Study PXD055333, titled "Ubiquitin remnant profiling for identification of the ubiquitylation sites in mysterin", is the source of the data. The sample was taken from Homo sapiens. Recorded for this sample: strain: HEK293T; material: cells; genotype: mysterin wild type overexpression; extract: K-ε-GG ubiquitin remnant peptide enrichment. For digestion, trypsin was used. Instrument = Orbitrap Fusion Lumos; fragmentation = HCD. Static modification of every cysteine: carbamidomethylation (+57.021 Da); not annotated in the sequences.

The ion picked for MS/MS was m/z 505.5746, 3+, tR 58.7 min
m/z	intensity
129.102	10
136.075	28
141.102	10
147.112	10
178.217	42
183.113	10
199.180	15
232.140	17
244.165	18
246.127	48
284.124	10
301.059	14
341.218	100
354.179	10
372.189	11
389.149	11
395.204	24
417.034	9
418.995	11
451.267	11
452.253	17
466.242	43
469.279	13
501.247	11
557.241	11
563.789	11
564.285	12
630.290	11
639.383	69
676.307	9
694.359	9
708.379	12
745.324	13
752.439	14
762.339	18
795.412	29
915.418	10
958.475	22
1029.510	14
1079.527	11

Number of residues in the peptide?
Residue count: 12.

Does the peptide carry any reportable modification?
Yes, modified as follows: a diglycine remnant of ubiquitin on K8.

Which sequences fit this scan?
{"CIDPAYSK[GG]AYGR": 0.99}

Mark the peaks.
136.075 Imm-Y, 232.140 y2+, 246.127 a2+, 284.124 int(DPA), 389.149 b3+, 395.204 y3+, 466.242 y4+, 557.241 b5+, 563.789 y9++, 564.285 y9++ iso1, 708.379 y5+, 795.412 y6+, 958.475 y7+, 1029.510 y8+

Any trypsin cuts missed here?
It has none.

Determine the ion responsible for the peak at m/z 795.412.
m/z 795.412 is y6+: the last 6 residues (SKAYGR), charge 1+.

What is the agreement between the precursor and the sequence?
Compared with the calculated m/z (505.5734), the error amounts to +2.4 ppm.

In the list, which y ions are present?
y2, y3, y4, y5, y6, y7, y8 and y9.